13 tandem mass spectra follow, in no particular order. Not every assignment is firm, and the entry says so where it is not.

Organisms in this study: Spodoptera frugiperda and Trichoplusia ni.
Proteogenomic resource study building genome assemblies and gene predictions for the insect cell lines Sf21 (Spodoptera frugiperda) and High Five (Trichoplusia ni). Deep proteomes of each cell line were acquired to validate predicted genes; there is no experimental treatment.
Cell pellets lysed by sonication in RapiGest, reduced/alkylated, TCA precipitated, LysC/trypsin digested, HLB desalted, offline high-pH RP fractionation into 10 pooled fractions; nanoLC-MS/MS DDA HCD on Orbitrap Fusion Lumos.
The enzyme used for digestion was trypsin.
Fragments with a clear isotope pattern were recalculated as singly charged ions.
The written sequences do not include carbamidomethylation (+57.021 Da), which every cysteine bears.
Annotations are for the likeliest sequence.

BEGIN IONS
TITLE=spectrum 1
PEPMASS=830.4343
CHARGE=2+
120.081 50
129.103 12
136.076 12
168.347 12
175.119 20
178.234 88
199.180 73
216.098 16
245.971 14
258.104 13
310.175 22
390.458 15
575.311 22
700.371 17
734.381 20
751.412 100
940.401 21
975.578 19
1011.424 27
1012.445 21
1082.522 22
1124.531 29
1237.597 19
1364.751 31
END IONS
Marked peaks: 129.103: y1-H2O+, 136.076: Imm-Y, 216.098: b2+, 310.175: y2+, 940.401: b8+, 1011.424: b9+, 1124.531: b10+, 1237.597: b11+
Top candidate: SQEHTDLEALLLYK
Conf.: 90%
Modifications: none
Calculated mass: 1658.8516 Da
Precursor error: +1.5 ppm
Protein match: RING-type E3 ubiquitin transferase (LOC113504135, A0A7E5WMW4)
Measured neutral mass: 1658.854 Da
Order not shown by the fragments: S1-Q2, E3-E8, Y13-K14

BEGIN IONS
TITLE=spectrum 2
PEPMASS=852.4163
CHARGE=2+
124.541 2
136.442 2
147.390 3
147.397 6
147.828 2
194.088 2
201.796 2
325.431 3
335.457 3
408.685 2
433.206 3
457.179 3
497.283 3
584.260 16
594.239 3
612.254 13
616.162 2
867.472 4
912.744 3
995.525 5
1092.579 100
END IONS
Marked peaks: 457.179: b5-H2O+, 497.283: y5+, 584.260: a6+, 594.239: b6-H2O+, 612.254: b6+, 867.472: y9+, 995.525: y11+, 1092.579: y12+
Top candidate: GGSSWHPAGPSSVPAGPR
Conf.: 60%
Measured neutral mass: 1702.818 Da

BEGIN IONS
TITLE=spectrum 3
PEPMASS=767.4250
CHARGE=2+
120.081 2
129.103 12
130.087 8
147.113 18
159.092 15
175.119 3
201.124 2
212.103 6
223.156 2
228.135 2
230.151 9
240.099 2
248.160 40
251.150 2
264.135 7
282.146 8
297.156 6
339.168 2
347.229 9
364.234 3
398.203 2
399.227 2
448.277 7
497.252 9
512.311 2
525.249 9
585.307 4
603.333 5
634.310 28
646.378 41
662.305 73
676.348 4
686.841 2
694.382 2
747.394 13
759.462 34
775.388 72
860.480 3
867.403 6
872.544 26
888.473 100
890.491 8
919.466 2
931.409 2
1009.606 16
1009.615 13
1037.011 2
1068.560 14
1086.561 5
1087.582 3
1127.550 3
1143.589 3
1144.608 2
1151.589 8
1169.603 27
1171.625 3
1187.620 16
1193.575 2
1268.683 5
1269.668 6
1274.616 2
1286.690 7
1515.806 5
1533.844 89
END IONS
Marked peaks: 129.103: y1-H2O+, 130.087: y1-NH3+, 147.113: y1+, 159.092: Imm-W, 201.124: internal TV, 223.156: internal HI-CO, 228.135: internal LGG, 230.151: y2-H2O+, 248.160: y2+, 251.150: internal HI, 264.135: b3-H2O+, 282.146: b3+, 339.168: b4+, 347.229: y3+, 364.234: internal HIL, 399.227: internal PTTV, 448.277: y4+, 497.252: a5+, 525.249: b5+, 585.307: b11-H2O++, 634.310: a6+, 646.378: y6+, 662.305: b6+, 747.394: a7+, 759.462: y7+, 775.388: b7+, 860.480: a8+, 872.544: y8+, 888.473: b8+, 1009.606: y9+, 1068.560: b10-H2O+, 1169.603: b11-H2O+, 1187.620: b11+, 1268.683: b12-H2O+, 1269.668: b12-NH3+, 1286.690: b12+, 1533.844: p+
Top candidate: [Gln->pyro-Glu]-QLGGWHILPTTVTK
Conf.: 99%
Modifications: cyclisation to pyroglutamate on the N-terminus
Calculated mass: 1532.8351 Da
Precursor error: +0.2 ppm
Protein match: Endothelin-converting enzyme homolog isoform X1 (LOC113498286, A0A7E5W0I6)
Measured neutral mass: 1532.835 Da
Order not shown by the fragments: Q1-G3, P9-T10

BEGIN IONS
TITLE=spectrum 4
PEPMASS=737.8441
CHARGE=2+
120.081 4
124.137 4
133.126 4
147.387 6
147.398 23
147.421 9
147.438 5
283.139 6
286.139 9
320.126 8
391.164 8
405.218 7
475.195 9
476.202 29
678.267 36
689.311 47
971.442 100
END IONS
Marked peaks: 120.081: Imm-F, 283.139: internal PGQ, 286.139: b3+, 320.126: internal DGF, 391.164: internal DGFA, 689.311: y7+, 971.442: y10+
Top candidate: LDGFAPGQPDADGSK
Conf.: 60%
Measured neutral mass: 1473.674 Da

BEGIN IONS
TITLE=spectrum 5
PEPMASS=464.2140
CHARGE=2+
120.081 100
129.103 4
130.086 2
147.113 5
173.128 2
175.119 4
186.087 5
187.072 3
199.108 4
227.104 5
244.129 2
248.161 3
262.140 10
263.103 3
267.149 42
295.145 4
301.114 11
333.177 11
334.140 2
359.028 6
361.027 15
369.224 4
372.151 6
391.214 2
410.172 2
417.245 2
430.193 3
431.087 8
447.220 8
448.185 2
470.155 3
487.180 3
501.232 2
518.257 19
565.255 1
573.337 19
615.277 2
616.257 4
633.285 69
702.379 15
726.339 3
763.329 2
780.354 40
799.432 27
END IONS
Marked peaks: 120.081: Imm-F, 129.103: y1-H2O+, 130.086: y1-NH3+, 147.113: y1+, 186.087: internal AN, 187.072: internal DA, 244.129: y2-H2O+, 262.140: y2+, 263.103: internal FD, 267.149: a2+, 295.145: b2+, 301.114: internal DAN, 333.177: y3+, 334.140: internal FDA, 372.151: internal DANA, 410.172: b3+, 430.193: y4-NH3+, 447.220: y4+, 448.185: internal FDAN, 501.232: y5-NH3+, 518.257: y5+, 615.277: y6-H2O+, 616.257: y6-NH3+, 633.285: y6+, 763.329: y7-NH3+, 780.354: y7+
Top candidate: FFDANADK
Conf.: 99%
Modifications: none
Calculated mass: 926.4134 Da
Precursor error: +0.1 ppm
Protein match: Glucose-6-phosphate isomerase (LOC113494316, A0A7E5VJE9)
Measured neutral mass: 926.413 Da
Order not shown by the fragments: none

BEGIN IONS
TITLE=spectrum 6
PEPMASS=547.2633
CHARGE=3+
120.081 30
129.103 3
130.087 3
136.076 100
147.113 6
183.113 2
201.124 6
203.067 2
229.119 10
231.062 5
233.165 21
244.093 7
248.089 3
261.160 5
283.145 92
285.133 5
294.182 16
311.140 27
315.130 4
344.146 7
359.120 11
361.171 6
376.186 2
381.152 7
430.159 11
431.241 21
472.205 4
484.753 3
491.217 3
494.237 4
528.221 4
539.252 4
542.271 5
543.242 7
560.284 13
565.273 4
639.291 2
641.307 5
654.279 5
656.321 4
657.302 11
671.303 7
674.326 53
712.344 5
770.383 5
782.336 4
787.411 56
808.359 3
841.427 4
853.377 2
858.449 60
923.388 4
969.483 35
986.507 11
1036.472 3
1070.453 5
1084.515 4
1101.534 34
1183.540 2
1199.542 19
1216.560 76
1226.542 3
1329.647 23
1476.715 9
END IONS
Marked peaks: 120.081: Imm-F, 129.103: y1-H2O+, 130.087: y1-NH3+, 136.076: Imm-Y, 147.113: y1+, 201.124: internal ID-CO, 203.067: internal DD-CO, 229.119: internal ID, 231.062: internal DD, 233.165: internal FI-CO, 244.093: internal DQ, 261.160: internal FI, 283.145: a2+, 285.133: internal HF, 294.182: y2+, 311.140: b2+, 315.130: internal DQA, 344.146: internal IDD, 359.120: internal DDQ, 376.186: internal FID, 381.152: internal NEH, 430.159: internal DDQA, 431.241: y3+, 472.205: internal IDDQ, 484.753: y8-H2O++, 491.217: internal FIDD, 494.237: internal LNEH, 528.221: internal NEHF, 539.252: b4+, 542.271: y4-H2O+, 560.284: y4+, 654.279: b5+, 656.321: y5-H2O+, 657.302: y5-NH3+, 674.326: y5+, 770.383: y6-NH3+, 782.336: b6+, 787.411: y6+, 841.427: y7-NH3+, 853.377: b7+, 858.449: y7+, 969.483: y8-NH3+, 986.507: y8+, 1084.515: y9-NH3+, 1101.534: y9+, 1199.542: y10-NH3+, 1216.560: y10+, 1329.647: y11+, 1476.715: y12+
Top candidate: YFIDDQALNEHFK
Conf.: 99%
Modifications: none
Calculated mass: 1638.7678 Da
Precursor error: +0.2 ppm
Protein match: Zinc finger protein 593 homolog (LOC113493920, A0A7E5VHF5)
Measured neutral mass: 1638.768 Da
Order not shown by the fragments: none

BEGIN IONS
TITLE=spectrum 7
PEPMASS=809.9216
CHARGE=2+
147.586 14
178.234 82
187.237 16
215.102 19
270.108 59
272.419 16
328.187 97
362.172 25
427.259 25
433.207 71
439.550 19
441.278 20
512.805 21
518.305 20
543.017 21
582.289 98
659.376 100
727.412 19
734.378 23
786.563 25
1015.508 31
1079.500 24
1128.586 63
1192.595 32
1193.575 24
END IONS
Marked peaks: 215.102: b2+, 328.187: b3+, 427.259: b4+, 659.376: y7+, 1015.508: y11-CH4SO+, 1079.500: y11+, 1128.586: y12-CH4SO+, 1192.595: y12+
Top candidate: VDLVLSDM[Oxidation]APSATGVK
Conf.: 90%
Modifications: oxidation on M8
Calculated mass: 1617.8284 Da
Precursor error: +0.2 ppm
Protein match: rRNA methyltransferase 2, mitochondrial (LOC113491878, A0A7E5V9A4)
Measured neutral mass: 1617.829 Da
Order not shown by the fragments: V1-D2, S6-A9, P10-K16

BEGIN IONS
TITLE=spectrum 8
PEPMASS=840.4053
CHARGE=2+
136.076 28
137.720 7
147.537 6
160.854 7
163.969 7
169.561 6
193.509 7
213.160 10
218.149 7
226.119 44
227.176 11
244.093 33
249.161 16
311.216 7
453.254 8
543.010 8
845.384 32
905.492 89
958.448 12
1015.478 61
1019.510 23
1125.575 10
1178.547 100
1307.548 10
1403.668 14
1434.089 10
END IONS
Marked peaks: 136.076: Imm-Y, 226.119: internal PQ, 249.161: a2+, 845.384: y7+, 958.448: y8+, 1015.478: y9+, 1178.547: y10+, 1403.668: y12+
Top candidate: IYPQYGLYAYSEGR
Conf.: 90%
Modifications: none
Calculated mass: 1678.7991 Da
Precursor error: -1.8 ppm
Protein match: GPI inositol-deacylase (LOC113491921, A0A7E5V9I4)
Measured neutral mass: 1678.796 Da
Order not shown by the fragments: I1-Y2, P3-Q4, Y8-R14

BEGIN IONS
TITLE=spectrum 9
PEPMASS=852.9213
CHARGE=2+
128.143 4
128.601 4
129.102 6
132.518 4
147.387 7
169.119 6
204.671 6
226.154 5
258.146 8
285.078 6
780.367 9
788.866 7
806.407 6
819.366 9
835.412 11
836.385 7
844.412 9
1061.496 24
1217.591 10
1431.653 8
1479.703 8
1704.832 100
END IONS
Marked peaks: 129.102: y1-H2O+, 226.154: b2+, 258.146: y2-NH3+, 780.367: y14-NH3++, 788.866: y14++, 844.412: p-NH3++, 1061.496: y9+, 1217.591: y11+, 1479.703: y13+, 1704.832: p+
Top candidate: KPFDGVGQTFSEHQK
Conf.: 90%
Modifications: none
Calculated mass: 1703.8267 Da
Precursor error: +0.8 ppm
Measured neutral mass: 1703.828 Da
Order not shown by the fragments: F3-D4, G5-V6, G7-K15

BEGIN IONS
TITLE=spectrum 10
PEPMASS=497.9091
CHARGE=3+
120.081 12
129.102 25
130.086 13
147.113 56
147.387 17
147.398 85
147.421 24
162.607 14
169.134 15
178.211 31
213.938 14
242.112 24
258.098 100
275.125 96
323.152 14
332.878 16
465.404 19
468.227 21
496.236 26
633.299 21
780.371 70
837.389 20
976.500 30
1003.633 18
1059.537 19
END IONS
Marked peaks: 120.081: Imm-F, 129.102: y1-H2O+, 130.086: y1-NH3+, 147.113: y1+, 242.112: internal PGS, 275.125: b2+, 496.236: y4+, 633.299: y5+, 780.371: y6+, 976.500: y8+
Top candidate: HHPGSPVFHDAYK
Conf.: 99%
Modifications: none
Calculated mass: 1490.7055 Da
Precursor error: -0.0 ppm
Measured neutral mass: 1490.705 Da
Order not shown by the fragments: P3-S5, P6-V7, D10-Y12

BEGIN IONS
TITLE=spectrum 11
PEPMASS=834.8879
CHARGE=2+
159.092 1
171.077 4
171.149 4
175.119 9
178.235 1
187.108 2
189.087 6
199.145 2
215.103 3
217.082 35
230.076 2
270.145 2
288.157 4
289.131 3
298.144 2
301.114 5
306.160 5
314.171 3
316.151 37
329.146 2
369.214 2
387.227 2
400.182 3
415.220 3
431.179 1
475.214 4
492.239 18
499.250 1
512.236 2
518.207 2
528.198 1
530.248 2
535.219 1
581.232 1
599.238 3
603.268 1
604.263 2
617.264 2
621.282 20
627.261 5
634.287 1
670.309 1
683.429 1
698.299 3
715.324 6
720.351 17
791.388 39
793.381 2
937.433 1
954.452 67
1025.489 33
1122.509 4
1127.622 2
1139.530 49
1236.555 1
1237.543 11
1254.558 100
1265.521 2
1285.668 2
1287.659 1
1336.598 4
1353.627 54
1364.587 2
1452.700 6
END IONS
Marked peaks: 159.092: Imm-W, 171.149: internal VV-CO, 175.119: y1+, 187.108: internal DV-CO, 189.087: a2+, 199.145: internal VV, 215.103: internal DV, 217.082: b2+, 230.076: internal DN, 288.157: a3+, 289.131: y2-NH3+, 298.144: b3-H2O+, 301.114: internal DNA, 306.160: y2+, 314.171: internal DVV, 316.151: b3+, 329.146: internal VDN, 387.227: a4+, 400.182: internal VDNA, 415.220: b4+, 475.214: y3-NH3+, 492.239: y3+, 512.236: b5-H2O+, 530.248: b5+, 603.268: y4-H2O+, 621.282: y4+, 627.261: b6-NH3+, 698.299: b7-NH3+, 715.324: b7+, 720.351: y5+, 791.388: y6+, 937.433: y7-NH3+, 954.452: y7+, 1025.489: y8+, 1122.509: y9-NH3+, 1139.530: y9+, 1236.555: y10-H2O+, 1237.543: y10-NH3+, 1254.558: y10+, 1336.598: y11-NH3+, 1353.627: y11+, 1452.700: y12+
Top candidate: TDVVDNAYAVEWMR
Conf.: 99%
Modifications: none
Calculated mass: 1667.7614 Da
Precursor error: -0.1 ppm
Measured neutral mass: 1667.761 Da
Order not shown by the fragments: T1-D2

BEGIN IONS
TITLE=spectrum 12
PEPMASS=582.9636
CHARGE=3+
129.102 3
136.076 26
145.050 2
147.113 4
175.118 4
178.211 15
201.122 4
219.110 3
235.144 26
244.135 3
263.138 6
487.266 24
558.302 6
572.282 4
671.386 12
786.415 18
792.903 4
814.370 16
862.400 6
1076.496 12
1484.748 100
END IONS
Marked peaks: 136.076: Imm-Y, 175.118: y1+, 235.144: a2+, 244.135: y4++, 263.138: b2+, 487.266: y4+, 558.302: y5+, 671.386: y6+, 786.415: y7+, 862.400: b7+, 1076.496: b9+, 1484.748: y13+
Top candidate: YVAERNEVDIAPNTR
Conf.: 99%
Modifications: none
Calculated mass: 1745.8697 Da
Precursor error: -0.4 ppm
Measured neutral mass: 1745.869 Da
Order not shown by the fragments: Y1-V2, A3-E7, P12-T14

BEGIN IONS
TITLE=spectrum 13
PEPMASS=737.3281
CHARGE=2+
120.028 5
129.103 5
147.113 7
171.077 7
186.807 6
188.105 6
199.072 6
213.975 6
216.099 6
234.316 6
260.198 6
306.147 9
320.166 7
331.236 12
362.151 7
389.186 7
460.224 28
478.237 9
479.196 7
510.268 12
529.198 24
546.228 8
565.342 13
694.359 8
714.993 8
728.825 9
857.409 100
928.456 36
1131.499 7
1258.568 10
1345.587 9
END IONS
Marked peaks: 129.103: y1-H2O+, 147.113: y1+, 188.105: a2+, 199.072: b2-NH3+, 216.099: b2+, 510.268: y4+, 529.198: b5-NH3+, 546.228: b5+, 728.825: p-NH3++, 857.409: y7+, 928.456: y8+, 1258.568: y11+, 1345.587: y12+
Top candidate: QSSNEAPSYSEFK
Conf.: 90%
Modifications: none
Calculated mass: 1472.6420 Da
Precursor error: -0.2 ppm
Protein match: DNA/RNA-binding protein KIN17 (LOC113505584, A0A7E5WV58)
Measured neutral mass: 1472.642 Da
Order not shown by the fragments: S3-E5, P7-Y9, S10-F12